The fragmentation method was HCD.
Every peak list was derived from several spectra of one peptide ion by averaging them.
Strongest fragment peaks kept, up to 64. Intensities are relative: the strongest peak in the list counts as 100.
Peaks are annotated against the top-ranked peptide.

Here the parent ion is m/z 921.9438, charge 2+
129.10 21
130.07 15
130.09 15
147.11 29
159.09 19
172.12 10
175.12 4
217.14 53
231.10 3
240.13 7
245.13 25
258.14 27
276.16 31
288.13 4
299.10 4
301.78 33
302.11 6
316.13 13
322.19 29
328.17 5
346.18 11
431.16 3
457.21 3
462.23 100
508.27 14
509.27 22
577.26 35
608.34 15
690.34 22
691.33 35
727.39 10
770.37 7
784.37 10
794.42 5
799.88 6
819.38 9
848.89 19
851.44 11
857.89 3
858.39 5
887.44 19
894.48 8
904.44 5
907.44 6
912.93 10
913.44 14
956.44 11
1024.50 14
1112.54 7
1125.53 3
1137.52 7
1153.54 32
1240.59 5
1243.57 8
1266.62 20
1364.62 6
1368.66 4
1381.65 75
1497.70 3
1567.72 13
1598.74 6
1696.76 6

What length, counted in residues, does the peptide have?
Residues: 14.

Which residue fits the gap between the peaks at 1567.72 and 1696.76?
The two peaks differ by 129.04; this matches glutamate (E), residue mass 129.04.

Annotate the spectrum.
  147.11 y(1)
  276.16 y(2)
  462.23 y(3)
  577.26 y(4)
  690.34 y(5)
  819.38 y(6)
  956.44 y(7)
  1112.54 y(8)
  1240.59 y(9)
  1368.66 y(10)
  1497.70 y(11)
  1598.74 y(12)
  799.88 y(12)++
  245.13 b(2)
  346.18 b(3)
  887.44 b(7)
  1024.50 b(8)
  1153.54 b(9)
  1266.62 b(10)
  1381.65 b(11)
  691.33 b(11)++
  1567.72 b(12)
  784.37 b(12)++
  1696.76 b(13)
  848.89 b(13)++
  129.10 y(1)-H2O
  130.09 y(1)-NH3
  258.14 y(2)-H2O
  328.17 b(3)-H2O
  457.21 b(4)-H2O
  1364.62 b(11)-NH3
  217.14 a(2)
  1125.53 a(9)
  912.93 parent-H2O++
  913.44 parent-NH3++
  231.10 int(TE)
  288.13 int(WE-CO)
  302.11 int(DW)
  316.13 int(WE)
  431.16 int(DWE)
  159.09 imm. W

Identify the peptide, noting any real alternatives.
MLTEQQRHELDWEK
Match probability: 99%

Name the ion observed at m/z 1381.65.
It is b(11) at m/z 1381.65: the first 11 residues (MLTEQQRHELD), charge 1+.

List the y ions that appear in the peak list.
y1, y2, y3, y4, y5, y6, y7, y8, y9, y10, y11 and y12.

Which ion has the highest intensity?
m/z 462.23 is labelled y(3), which refers to the last 3 residues (WEK), charge 1+.

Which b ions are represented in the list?
b2, b3, b7, b8, b9, b10, b11, b12 and b13.